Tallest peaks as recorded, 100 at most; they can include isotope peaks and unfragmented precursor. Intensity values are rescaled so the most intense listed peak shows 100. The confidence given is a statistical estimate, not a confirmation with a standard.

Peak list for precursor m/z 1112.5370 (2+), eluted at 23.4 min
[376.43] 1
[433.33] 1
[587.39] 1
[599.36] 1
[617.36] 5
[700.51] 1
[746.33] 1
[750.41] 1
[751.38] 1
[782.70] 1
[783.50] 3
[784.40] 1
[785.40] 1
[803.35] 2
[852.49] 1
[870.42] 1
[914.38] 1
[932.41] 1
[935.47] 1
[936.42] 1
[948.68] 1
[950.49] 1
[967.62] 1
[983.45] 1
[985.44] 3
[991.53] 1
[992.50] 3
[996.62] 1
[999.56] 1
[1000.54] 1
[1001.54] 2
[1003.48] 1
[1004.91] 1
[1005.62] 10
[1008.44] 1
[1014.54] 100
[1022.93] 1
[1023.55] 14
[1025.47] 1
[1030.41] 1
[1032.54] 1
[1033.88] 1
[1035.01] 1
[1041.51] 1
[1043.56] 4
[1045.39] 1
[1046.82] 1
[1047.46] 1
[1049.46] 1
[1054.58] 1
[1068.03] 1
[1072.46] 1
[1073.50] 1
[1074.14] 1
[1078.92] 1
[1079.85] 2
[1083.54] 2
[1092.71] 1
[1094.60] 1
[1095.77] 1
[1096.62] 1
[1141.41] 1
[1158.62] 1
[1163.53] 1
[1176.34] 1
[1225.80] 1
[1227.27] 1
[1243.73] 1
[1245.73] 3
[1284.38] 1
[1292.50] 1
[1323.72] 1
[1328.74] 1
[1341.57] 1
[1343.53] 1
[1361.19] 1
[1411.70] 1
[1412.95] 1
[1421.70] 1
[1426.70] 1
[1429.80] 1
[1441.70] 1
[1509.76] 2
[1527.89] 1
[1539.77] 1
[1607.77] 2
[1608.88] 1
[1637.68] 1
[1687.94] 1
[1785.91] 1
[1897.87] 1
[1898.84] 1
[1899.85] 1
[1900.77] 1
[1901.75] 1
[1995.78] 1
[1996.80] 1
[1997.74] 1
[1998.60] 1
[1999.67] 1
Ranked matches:
- (tmt)-K(tmt)LT(ph)S(ph)DEEGEPSGK(tmt) (0.60)
- (tmt)-K(tmt)LT(ph)SDEEGEPS(ph)GK(tmt) (0.25)
- anything else (0.15)
These differ only in where the modification sits.
Observed mass: 2223.059 Da
Ions assigned under the best match:
617.36 → y4
783.50 → b3-H3PO4
784.40 → b3-H3PO4 M+1
803.35 → y6
950.49 → b4-H3PO4
1043.56 → y8-H2O
1245.73 → y10-H3PO4
1607.77 → b9
1608.88 → b9 M+1

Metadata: The sample derives from Homo sapiens. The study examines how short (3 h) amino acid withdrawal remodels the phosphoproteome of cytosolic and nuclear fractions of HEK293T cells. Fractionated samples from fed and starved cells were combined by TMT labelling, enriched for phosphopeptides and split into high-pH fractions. Nuclear/cytosolic fractionation; LysC/trypsin digestion, TMT labelling and pooling, Fe-NTA phosphopeptide enrichment, high-pH reversed-phase fractionation (6 fractions); nanoLC on Accucore150 C18, Orbitrap Fusion Lumos, SPS-MS3 TMT. The sample: strain: HEK293T; material: cells; extract: phosphopeptide enrichment (Fe-NTA); fraction: 4. Enzyme used for proteolysis: trypsin. Fragmentation: CID; instrument: Orbitrap Fusion Lumos. MS2 resolution: low (0.5 m/z tolerance).